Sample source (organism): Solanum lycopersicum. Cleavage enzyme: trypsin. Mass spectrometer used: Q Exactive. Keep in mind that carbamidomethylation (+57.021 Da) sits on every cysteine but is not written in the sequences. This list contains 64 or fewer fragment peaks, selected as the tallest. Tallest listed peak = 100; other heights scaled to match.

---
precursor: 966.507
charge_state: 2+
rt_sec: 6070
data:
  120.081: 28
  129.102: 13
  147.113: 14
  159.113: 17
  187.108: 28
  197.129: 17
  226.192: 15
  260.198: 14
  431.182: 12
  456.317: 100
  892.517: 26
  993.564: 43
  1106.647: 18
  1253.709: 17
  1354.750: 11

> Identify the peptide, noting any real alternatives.
SVEDFTFLTSSYVPVLK 99%

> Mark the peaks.
y1 = 147.113, y2 = 260.198, y4 = 456.317, y8 = 892.517, y9 = 993.564, y10 = 1106.647, y11 = 1253.709, b2 = 187.108, b4 = 431.182, y1-H2O = 129.102, a2 = 159.113, int(VP) = 197.129, imm. F = 120.081